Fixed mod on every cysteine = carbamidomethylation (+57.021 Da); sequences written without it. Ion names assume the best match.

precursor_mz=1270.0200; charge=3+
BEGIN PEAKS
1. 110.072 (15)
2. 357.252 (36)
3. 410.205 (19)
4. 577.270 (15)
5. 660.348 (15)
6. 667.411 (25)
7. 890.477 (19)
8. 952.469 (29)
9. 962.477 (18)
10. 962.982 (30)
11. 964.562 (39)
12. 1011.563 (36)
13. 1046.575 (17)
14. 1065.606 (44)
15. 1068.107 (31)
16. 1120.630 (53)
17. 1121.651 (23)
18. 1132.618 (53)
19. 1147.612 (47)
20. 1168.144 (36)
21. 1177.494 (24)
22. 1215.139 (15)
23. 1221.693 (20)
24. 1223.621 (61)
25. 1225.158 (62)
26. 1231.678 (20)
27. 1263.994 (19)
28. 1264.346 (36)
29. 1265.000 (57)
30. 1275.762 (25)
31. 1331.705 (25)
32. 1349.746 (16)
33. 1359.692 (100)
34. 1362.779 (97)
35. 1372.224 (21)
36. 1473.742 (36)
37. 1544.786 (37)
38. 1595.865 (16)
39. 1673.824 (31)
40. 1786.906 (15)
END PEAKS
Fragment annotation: 110.072 -> Imm-H, 410.205 -> internal PPTN, 577.270 -> y4, 660.348 -> internal PPTNLH, 890.477 -> y7, 962.477 -> y17++, 962.982 -> y17++ iso1, 964.562 -> b9, 1011.563 -> b19++, 1046.575 -> y9, 1065.606 -> b10, 1068.107 -> b20++, 1132.618 -> b21++, 1147.612 -> y10, 1168.144 -> b22++, 1223.621 -> y22++, 1225.158 -> b23++, 1263.994 -> precursor-H2O+++, 1264.346 -> precursor-NH3+++, 1275.762 -> b12, 1359.692 -> y12, 1362.779 -> b13, 1372.224 -> y25++, 1473.742 -> y13, 1544.786 -> y14, 1673.824 -> y15, 1786.906 -> y16
Suggested sequence: DAPIVNRVVTPLSPPTNLHLEANPDTGVLTVSWER
Estimated confidence: 90%
PTMs: none
Formula: C169H271N47O53
Monoisotopic mass: 3806.9955 Da
Error: +11.2 ppm
Explained intensity: 73%
Backbone bonds with an ion: 14 of 34
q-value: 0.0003
Protein match: Fibronectin (Fn1, P11276)
Observed mass: 3807.038 Da
Order not fixed by the main ion series: D1-V9, P11-L12, P14-L18, P24-D25, G27-V28, L29-V31, S32-R35

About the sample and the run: Origin (species): Mus musculus. Recorded for this sample: material: extracellular matrix deposited by neonatal dermal fibroblasts; genotype: wild type; extract: decellularized matrix, urea solubilized, deglycosylated, Lys-C/trypsin digest. Digestion was done with trypsin. The experiment used LTQ Orbitrap Velos as its mass spectrometer.